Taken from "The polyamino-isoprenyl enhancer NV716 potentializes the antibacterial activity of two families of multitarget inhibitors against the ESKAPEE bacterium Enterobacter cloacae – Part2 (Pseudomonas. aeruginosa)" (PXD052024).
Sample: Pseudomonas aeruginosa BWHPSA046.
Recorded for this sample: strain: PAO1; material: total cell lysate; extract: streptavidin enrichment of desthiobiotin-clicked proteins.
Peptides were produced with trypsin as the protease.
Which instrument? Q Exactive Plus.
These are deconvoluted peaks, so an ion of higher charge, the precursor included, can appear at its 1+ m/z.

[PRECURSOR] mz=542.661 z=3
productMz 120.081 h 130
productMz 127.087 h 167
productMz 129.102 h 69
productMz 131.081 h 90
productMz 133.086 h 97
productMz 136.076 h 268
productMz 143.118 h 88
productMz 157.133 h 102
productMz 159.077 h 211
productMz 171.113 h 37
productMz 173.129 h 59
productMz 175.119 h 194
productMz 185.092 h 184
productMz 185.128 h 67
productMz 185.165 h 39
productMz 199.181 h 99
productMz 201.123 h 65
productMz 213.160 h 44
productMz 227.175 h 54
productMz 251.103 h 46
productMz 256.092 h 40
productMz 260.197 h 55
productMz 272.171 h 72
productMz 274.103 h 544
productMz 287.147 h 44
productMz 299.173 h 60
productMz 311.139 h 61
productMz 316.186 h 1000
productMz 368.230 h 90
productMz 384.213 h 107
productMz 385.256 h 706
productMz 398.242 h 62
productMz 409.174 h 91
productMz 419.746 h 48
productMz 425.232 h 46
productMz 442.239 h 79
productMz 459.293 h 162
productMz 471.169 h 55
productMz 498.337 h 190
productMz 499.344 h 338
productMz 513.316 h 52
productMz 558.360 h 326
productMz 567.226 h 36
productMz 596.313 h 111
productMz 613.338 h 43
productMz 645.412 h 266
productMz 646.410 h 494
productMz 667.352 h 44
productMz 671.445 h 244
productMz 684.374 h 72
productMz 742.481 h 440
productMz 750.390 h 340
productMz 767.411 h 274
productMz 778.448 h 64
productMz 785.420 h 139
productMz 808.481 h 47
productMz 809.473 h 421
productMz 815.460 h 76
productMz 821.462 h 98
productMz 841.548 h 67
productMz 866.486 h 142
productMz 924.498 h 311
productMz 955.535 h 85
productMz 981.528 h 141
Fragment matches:
* 129.102 = y1-H2O
* 260.197 = y2
* 299.173 = VAQ internal
* 384.213 = b7-H2O++
* 442.239 = b4
* 459.293 = y4
* 558.360 = y5
* 596.313 = b5-NH3
* 613.338 = b5
* 667.352 = b6-NH3
* 671.445 = y6
* 684.374 = b6
* 742.481 = y7
* 767.411 = b7-H2O
* 785.420 = b7
* 841.548 = y8
* 866.486 = b8-H2O
* 955.535 = b9
What it could be:
1. RGIDK(carb)ATVAIVAQLK, 0.90
Modifications: carbamylation on K5; Elemental formula: C71H128N22O21; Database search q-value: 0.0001; From protein: Chaperonin GroEL (groEL, P30718); Position in protein: 118-132; Species: Pseudomonas aeruginosa; Order not fixed by the main ion series: R1-D4, A12-Q13, L14-K15